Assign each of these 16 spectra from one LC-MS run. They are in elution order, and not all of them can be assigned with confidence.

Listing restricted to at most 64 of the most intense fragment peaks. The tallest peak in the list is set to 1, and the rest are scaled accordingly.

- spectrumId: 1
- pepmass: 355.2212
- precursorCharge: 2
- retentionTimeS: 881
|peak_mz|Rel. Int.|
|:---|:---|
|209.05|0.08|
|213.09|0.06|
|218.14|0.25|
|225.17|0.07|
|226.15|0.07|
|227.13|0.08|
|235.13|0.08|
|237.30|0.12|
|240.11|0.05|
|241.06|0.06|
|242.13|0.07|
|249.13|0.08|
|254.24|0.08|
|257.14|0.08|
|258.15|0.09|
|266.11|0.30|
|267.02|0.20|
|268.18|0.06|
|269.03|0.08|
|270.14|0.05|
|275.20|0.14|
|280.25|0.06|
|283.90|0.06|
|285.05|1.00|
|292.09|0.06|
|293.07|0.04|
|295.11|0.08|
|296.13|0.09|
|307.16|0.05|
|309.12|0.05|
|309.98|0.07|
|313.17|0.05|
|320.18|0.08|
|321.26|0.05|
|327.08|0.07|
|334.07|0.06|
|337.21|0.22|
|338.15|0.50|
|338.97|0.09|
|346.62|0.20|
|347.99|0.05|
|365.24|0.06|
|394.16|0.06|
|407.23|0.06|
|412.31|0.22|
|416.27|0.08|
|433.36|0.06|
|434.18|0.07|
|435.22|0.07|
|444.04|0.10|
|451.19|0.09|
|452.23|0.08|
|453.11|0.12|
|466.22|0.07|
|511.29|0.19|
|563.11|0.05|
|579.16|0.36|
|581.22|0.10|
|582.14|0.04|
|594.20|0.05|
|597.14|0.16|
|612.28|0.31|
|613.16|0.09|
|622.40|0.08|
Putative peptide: no peptide assigned

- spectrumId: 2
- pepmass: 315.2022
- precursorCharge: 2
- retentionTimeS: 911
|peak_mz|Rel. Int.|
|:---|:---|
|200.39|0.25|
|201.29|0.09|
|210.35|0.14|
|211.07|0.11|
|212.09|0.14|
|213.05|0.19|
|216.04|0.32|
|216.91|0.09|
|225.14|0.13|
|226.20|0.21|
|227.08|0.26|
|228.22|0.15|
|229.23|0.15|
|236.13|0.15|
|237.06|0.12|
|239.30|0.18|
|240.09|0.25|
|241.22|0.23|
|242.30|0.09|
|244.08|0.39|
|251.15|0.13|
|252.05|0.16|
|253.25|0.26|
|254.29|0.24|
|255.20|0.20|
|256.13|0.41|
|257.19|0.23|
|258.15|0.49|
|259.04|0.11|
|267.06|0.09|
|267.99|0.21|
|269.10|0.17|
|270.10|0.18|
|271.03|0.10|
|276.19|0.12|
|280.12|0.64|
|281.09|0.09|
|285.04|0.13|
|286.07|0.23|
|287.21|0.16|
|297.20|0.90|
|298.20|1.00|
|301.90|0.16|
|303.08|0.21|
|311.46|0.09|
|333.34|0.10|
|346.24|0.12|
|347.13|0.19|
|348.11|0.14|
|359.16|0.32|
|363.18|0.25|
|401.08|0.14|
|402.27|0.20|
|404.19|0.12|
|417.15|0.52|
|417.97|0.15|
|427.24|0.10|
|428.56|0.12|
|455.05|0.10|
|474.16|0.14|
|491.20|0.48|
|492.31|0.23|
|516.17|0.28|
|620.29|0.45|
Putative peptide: none found

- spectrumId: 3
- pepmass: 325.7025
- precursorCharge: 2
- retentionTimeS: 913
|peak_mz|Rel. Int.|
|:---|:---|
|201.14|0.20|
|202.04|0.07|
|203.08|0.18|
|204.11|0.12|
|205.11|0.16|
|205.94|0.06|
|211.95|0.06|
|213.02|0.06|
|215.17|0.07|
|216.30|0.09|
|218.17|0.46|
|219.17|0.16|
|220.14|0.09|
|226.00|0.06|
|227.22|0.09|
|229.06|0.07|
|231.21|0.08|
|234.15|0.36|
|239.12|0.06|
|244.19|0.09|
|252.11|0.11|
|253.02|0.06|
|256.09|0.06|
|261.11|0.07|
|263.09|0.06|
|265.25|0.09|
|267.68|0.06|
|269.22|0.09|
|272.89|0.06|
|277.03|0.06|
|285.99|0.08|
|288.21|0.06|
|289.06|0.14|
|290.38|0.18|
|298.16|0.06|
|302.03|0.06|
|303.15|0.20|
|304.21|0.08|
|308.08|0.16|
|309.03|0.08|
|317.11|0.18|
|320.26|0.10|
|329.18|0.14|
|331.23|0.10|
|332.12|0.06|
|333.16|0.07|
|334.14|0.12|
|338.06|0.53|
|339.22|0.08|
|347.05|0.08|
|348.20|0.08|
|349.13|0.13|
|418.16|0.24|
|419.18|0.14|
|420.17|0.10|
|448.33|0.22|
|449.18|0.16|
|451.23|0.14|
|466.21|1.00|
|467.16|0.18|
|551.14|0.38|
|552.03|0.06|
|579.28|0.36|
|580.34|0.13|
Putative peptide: no peptide assigned

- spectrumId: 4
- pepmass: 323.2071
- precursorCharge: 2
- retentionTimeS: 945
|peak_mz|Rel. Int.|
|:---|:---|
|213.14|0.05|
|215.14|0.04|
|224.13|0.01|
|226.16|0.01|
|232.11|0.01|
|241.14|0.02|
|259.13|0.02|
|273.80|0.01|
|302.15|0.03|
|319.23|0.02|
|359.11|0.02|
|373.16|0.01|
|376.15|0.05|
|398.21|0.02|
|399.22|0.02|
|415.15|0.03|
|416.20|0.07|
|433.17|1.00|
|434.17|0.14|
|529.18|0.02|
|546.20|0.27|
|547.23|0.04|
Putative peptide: no peptide assigned

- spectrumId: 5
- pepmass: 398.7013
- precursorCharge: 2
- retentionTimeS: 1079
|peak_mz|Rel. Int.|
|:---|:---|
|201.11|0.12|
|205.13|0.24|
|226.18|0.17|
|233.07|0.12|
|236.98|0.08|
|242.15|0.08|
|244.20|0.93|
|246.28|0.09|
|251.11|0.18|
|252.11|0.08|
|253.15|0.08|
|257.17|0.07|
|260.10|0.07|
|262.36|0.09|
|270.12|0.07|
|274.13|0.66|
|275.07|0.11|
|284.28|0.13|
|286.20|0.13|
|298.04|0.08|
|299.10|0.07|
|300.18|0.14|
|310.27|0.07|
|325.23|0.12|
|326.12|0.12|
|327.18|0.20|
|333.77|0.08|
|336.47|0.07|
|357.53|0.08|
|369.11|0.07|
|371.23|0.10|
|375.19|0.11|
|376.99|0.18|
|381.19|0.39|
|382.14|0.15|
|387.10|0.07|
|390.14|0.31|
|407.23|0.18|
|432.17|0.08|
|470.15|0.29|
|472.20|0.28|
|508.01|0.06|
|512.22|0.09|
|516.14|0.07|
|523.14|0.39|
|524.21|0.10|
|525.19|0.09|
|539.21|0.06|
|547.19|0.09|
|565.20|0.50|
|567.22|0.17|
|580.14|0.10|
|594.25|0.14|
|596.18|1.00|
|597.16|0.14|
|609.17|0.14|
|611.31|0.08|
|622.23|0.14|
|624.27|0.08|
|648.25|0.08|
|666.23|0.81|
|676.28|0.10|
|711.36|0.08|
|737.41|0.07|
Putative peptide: unidentified

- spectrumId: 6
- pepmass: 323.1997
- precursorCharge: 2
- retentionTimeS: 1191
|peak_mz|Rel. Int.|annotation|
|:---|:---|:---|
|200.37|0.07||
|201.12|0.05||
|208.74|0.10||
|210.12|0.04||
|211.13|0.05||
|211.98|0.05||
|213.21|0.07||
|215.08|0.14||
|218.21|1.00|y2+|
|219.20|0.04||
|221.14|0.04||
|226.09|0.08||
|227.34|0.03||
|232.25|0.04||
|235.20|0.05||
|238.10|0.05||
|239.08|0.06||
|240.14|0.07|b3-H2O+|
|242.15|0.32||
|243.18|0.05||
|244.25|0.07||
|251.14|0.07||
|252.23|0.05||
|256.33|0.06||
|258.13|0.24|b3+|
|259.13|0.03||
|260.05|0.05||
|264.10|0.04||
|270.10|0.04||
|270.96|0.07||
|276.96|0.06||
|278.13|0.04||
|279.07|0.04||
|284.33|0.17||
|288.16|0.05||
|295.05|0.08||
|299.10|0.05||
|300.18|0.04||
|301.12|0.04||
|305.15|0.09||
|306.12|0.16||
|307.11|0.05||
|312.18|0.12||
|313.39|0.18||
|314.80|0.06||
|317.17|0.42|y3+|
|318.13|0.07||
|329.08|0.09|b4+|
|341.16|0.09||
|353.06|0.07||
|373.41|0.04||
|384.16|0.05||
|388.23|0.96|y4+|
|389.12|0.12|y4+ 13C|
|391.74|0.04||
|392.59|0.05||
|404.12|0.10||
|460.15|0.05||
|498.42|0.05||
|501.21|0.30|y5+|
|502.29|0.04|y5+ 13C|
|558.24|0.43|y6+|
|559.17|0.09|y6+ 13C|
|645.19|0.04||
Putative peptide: SGLAVAK [85%]
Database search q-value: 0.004
Protein match: PhoH-like protein (phoH, P46343)
Residues: 277-283

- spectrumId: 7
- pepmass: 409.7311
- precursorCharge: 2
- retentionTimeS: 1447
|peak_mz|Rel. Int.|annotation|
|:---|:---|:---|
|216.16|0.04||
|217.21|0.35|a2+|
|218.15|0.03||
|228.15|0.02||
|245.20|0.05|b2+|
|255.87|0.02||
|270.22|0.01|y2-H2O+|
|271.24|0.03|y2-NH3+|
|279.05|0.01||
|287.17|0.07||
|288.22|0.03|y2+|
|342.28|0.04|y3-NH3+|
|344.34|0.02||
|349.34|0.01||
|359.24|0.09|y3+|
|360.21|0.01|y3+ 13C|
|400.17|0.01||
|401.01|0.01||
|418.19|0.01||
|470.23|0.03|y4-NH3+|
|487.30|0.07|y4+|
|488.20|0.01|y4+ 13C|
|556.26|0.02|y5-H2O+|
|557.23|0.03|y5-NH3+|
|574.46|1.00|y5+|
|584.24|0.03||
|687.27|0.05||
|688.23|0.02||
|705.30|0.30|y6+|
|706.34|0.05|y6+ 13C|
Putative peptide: LMSQALR [90%]
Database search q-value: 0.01
Protein match: Protein RecA (recA, P16971)
Residues: 168-174

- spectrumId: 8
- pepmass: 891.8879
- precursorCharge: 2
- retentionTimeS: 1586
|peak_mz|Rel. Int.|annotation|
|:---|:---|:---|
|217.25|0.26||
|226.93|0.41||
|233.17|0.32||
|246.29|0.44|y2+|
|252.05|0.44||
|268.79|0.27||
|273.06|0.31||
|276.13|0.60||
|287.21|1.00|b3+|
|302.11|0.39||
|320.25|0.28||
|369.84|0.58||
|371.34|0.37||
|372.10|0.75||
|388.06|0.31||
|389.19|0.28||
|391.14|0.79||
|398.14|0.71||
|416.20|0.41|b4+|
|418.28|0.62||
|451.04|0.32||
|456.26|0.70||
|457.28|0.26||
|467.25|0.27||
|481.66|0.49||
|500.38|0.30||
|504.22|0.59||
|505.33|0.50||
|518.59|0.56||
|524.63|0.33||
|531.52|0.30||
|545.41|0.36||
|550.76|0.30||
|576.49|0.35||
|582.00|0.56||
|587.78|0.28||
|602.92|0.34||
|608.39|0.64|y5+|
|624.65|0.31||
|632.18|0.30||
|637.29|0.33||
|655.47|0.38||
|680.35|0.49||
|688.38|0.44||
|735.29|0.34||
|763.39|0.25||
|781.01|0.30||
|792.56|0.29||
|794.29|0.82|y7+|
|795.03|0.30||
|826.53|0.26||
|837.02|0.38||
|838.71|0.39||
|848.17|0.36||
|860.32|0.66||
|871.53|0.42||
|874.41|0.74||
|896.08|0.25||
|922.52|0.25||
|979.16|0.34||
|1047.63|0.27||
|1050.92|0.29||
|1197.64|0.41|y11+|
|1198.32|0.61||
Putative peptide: GQTEIGGNMTGESC(+57.02)DVK [60%]

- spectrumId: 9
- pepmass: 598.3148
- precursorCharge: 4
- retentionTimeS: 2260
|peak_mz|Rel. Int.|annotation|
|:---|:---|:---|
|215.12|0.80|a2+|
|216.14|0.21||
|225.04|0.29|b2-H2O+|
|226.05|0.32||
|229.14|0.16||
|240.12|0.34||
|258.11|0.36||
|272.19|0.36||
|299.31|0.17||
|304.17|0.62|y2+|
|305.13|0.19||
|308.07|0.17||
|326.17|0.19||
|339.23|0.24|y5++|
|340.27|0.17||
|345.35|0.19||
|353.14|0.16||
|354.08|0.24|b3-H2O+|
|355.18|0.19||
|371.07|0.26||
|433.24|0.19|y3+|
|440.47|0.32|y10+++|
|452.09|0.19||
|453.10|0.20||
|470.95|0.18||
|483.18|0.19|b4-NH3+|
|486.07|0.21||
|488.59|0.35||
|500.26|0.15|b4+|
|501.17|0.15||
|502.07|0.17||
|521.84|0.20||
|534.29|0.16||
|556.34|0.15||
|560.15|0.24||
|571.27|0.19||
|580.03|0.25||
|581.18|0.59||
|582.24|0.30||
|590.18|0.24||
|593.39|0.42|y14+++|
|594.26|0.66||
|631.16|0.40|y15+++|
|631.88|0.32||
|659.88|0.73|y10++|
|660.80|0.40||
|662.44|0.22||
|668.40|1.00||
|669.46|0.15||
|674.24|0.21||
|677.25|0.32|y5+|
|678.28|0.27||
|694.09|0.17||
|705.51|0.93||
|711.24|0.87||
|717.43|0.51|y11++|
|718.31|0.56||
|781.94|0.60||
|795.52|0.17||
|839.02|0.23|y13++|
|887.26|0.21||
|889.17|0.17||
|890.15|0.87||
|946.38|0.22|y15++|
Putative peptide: ELEQLTDKDFKRPIPFEER [99%]
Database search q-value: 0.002
Protein match: 5-methyltetrahydropteroyltriglutamate--homocysteine methyltransferase (metE, P80877)
Residues: 399-417

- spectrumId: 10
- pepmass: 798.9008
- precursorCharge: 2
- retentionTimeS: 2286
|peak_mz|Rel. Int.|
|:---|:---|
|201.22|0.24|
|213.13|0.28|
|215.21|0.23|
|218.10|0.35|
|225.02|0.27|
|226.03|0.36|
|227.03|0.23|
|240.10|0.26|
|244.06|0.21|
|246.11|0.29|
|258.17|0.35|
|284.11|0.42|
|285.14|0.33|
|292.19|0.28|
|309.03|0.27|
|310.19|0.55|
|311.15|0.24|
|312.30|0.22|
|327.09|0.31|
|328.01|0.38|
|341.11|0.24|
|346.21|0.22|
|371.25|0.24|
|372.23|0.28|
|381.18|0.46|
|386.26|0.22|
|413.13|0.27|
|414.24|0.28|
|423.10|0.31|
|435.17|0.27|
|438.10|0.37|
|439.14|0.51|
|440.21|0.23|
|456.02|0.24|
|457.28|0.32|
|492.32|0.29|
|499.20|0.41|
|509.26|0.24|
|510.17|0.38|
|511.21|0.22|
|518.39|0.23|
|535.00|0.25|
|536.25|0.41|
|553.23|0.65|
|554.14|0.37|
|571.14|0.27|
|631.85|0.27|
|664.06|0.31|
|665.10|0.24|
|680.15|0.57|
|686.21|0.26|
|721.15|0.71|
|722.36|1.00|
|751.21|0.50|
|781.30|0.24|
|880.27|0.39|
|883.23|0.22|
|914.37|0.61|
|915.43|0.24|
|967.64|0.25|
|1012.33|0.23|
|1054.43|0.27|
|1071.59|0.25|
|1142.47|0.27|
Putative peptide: unidentified

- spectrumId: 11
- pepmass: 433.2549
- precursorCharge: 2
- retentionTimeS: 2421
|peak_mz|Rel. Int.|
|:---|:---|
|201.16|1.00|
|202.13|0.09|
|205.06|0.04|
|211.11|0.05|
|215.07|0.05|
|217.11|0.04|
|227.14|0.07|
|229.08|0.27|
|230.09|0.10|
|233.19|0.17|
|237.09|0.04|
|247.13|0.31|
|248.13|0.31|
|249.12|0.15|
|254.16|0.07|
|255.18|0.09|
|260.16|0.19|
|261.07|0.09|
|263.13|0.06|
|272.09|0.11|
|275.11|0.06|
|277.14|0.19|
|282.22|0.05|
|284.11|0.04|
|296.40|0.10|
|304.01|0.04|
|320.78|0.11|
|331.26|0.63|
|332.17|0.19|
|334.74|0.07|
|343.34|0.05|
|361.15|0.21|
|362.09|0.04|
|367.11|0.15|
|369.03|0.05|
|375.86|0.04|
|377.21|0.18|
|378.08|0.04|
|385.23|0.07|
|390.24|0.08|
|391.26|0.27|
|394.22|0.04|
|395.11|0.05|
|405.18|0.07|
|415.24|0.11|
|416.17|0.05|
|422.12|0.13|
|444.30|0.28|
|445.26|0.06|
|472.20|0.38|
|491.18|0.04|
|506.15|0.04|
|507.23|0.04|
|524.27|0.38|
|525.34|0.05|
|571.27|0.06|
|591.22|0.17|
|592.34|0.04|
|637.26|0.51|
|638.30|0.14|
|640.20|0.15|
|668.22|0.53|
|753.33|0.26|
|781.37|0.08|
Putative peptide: unknown

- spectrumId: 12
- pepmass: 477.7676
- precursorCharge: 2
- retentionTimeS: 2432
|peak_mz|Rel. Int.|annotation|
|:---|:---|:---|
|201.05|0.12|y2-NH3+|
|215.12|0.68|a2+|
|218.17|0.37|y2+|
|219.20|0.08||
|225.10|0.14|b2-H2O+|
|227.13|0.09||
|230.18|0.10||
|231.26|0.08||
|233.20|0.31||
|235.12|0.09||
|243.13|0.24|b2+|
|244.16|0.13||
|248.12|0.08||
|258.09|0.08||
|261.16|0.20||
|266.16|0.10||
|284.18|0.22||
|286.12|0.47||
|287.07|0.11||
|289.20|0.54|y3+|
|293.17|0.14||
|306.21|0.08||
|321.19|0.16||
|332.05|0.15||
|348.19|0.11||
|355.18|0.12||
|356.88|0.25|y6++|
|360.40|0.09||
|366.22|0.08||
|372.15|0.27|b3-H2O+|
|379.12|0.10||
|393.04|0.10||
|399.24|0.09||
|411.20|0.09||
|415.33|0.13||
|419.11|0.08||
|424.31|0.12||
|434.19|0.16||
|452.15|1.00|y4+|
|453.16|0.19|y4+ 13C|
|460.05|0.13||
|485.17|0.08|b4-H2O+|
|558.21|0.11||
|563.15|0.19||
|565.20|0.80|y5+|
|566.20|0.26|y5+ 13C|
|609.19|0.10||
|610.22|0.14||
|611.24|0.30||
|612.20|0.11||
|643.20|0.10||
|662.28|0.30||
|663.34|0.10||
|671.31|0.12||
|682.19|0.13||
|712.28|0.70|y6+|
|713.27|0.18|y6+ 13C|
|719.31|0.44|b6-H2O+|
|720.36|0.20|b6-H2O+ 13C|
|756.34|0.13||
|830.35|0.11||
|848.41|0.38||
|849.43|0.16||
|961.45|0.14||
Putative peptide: ELFLYAAK [90%]
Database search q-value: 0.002
Protein match: TPR repeat-containing protein YpiA (ypiA, P54389)
Residues: 273-280

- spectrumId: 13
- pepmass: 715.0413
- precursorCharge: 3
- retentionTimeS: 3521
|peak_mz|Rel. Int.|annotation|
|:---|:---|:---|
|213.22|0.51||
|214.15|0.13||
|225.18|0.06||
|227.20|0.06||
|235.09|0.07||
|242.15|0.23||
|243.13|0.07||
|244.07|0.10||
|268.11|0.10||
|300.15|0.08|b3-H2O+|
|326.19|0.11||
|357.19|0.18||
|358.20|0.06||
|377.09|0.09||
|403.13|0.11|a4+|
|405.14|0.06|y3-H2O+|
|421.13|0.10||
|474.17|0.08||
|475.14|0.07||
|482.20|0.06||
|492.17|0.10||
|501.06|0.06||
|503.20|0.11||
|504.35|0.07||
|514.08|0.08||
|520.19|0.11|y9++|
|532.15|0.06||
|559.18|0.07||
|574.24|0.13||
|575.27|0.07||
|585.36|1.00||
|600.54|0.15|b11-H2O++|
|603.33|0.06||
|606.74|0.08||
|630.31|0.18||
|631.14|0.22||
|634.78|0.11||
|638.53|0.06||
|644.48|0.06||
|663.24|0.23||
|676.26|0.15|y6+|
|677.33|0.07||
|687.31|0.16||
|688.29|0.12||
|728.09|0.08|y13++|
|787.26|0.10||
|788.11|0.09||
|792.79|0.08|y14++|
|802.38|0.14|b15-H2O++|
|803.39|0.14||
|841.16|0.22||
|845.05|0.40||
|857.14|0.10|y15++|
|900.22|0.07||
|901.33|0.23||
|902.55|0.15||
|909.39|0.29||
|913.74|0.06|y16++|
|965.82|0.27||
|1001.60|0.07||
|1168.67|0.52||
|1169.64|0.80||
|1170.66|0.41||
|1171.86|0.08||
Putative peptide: STELEETLNSLHLPGVTFR [85%]
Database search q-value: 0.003
Protein match: Peptidoglycan beta-N-acetylmuramidase NamZ (namZ, P40407)
Residues: 295-313

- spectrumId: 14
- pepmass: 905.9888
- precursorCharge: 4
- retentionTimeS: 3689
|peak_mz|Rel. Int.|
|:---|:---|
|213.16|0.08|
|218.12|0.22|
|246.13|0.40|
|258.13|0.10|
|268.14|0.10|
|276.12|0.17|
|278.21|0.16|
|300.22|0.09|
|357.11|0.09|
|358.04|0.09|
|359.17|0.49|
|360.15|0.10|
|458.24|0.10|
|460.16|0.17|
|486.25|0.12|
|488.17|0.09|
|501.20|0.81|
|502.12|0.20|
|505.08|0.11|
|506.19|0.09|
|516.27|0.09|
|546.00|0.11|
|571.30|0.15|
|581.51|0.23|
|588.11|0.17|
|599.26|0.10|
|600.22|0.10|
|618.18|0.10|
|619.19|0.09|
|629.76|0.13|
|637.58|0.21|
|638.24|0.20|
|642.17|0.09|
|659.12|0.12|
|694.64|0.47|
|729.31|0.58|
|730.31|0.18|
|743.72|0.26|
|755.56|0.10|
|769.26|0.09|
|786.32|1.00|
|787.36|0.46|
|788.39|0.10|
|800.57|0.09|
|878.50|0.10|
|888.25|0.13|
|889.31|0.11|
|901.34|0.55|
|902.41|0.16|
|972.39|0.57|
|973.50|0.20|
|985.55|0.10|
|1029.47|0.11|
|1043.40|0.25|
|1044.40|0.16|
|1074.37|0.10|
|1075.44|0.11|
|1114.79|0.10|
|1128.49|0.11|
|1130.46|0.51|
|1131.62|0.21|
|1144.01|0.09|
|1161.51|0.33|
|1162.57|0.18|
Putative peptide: no peptide assigned

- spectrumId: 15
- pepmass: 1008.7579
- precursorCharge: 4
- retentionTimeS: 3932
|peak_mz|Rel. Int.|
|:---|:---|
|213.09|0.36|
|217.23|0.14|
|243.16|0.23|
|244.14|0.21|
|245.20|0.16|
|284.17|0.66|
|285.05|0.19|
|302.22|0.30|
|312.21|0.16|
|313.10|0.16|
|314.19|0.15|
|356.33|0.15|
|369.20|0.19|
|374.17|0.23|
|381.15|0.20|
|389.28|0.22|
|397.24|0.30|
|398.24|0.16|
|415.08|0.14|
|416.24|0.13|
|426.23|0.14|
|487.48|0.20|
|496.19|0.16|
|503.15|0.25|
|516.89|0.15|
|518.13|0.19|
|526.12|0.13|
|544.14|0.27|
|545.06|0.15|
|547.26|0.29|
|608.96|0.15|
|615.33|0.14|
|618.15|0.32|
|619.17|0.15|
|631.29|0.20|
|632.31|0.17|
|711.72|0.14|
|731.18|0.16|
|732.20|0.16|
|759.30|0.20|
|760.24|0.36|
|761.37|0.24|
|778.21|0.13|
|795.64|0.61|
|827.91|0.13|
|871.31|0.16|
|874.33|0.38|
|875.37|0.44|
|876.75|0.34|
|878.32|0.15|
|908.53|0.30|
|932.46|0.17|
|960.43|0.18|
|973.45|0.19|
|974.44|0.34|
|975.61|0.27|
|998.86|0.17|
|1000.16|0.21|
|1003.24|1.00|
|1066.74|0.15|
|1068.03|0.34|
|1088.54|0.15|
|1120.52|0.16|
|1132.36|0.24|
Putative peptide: no peptide assigned

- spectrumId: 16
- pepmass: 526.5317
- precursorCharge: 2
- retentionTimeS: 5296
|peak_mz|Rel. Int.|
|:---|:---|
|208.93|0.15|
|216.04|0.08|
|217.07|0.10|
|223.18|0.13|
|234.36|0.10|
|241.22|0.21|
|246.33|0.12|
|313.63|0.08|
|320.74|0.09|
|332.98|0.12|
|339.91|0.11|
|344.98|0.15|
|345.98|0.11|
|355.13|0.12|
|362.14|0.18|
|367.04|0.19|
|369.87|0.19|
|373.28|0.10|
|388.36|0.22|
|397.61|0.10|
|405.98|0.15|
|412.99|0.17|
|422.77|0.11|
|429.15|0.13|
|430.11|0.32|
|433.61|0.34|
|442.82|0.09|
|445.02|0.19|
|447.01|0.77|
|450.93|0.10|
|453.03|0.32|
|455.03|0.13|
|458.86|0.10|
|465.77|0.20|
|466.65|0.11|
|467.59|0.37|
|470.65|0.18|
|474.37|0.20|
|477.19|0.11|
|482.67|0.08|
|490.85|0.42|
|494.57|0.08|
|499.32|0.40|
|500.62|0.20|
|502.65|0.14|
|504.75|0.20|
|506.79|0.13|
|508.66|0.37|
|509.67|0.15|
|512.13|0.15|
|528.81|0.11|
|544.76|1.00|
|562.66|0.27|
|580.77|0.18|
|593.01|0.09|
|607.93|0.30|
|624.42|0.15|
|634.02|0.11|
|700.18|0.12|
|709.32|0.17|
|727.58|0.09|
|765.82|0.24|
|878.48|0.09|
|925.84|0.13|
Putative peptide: no peptide assigned

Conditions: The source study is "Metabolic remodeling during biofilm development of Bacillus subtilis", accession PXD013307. The sample analysed here came from Bacillus subtilis subsp. subtilis NCIB 3610 = ATCC 6051 = DSM 10. Experimental condition: strain: NCIB 3610; material: pellicle biofilm cells; time: 32 h. Enzymatic digestion was performed using trypsin. Fragmentation by HCD. Fragment tolerance: 0.5 m/z.